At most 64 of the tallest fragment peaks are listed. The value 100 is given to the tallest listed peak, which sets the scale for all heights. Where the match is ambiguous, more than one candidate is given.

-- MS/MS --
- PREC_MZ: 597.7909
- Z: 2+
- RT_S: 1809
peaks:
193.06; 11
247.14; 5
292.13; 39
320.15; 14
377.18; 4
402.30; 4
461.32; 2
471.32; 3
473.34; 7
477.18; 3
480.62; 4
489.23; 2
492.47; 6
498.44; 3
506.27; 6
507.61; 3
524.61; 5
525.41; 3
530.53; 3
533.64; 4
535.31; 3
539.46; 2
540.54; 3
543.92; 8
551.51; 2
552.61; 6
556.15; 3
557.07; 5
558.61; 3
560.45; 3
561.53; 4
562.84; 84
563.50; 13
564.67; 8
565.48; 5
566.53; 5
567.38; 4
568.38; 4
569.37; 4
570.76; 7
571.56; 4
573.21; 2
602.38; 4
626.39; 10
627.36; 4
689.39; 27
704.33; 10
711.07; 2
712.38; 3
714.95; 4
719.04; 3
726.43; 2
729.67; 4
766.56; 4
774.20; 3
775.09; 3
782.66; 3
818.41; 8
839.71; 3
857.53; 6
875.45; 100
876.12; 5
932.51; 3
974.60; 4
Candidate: [+57.0215]-YVGESEANIR - 85% or anything else - 15%
Mods: carbamidomethylation on the N-terminus | Formula: C50H79N15O19 | Monoisotopic mass: 1193.5677 Da | Mass error: -0.4 ppm | Share of listed intensity explained: 46% | Bonds covered: 7 of 9 | Neutral mass: 1193.567 Da | Order not fixed by the main ion series: N8-R10
Fragment ions:
  193.06 a1
  292.13 a2
  320.15 b2
  377.18 b3
  402.30 y3
  473.34 y4
  506.27 b4
  602.38 y5
  689.39 y6
  704.33 b6-H2O
  818.41 y7
  857.53 y8-H2O
  875.45 y8
  974.60 y9

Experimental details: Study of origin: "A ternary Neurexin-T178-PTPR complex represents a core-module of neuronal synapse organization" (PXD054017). Species in the dataset: Mus musculus and Rattus norvegicus. Sample details: material: brain membrane fraction; treatment: affinity purification with anti-RTN4R; method: Orbitrap Elite, CID top10. The peptides come from proteins digested with trypsin. MS2 resolution: low (0.5 m/z tolerance).